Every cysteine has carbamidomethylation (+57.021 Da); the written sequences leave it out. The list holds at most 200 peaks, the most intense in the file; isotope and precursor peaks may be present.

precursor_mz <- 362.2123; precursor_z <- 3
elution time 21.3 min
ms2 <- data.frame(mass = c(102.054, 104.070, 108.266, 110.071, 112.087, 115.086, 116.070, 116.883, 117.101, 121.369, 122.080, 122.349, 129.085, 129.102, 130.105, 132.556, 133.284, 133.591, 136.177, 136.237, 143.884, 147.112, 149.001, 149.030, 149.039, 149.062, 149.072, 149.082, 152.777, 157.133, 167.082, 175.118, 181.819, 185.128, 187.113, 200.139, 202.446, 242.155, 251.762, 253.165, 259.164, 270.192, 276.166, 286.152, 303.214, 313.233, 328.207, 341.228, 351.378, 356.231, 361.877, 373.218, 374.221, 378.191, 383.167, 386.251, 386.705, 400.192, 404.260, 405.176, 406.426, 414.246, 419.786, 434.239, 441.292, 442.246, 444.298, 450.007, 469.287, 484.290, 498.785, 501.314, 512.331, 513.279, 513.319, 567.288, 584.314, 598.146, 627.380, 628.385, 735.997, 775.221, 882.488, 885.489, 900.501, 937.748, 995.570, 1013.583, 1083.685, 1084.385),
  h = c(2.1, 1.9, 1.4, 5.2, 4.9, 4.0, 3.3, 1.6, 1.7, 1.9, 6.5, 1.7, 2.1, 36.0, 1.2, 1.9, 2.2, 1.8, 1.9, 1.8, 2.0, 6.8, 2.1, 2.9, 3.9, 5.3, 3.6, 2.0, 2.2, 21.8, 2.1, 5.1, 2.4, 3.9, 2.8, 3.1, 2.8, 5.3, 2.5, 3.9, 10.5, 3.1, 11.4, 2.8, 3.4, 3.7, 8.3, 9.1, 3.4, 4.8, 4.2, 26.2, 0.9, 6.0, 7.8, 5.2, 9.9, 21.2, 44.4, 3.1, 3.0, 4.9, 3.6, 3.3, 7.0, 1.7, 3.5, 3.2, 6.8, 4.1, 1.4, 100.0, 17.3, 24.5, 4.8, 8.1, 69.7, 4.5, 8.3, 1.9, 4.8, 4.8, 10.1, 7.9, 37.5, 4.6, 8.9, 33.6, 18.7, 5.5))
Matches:
#1 AIRQDPTRK, probability 99%
Chemical formula: C45H81N17O14
Calculated monoisotopic mass: 1083.6149 Da
Precursor error: +0.2 ppm
Organism: Homo sapiens
Stretches of unproven order: none
Peak annotations: y1+ (147.11), y2+ (303.21), y3+ (404.26), y4+ (501.31), y7+ (900.50), y8+ (1013.58), b2+ (185.13), b3+ (341.23), b4+ (469.29), b5+ (584.31), y1-H2O+ (129.10), y3-H2O+ (386.25), y4-NH3+ (484.29), y4-H2O++ (242.16), y7-H2O+ (882.49), y8-H2O+ (995.57), y8-NH3++ (498.79), b5-NH3+ (567.29), a2+ (157.13), a3+ (313.23), a4+ (441.29), internal IR (270.19), internal RQD (400.19), internal IRQD (513.28), imm R-NH3 (112.09), y1-H2O+ isotope (130.11)

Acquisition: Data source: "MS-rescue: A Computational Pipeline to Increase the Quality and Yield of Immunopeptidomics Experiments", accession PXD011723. Sample source (organism): Homo sapiens. Was there a digestion step? No, the peptides were measured without protease treatment. The spectra were recorded on Orbitrap Fusion Lumos.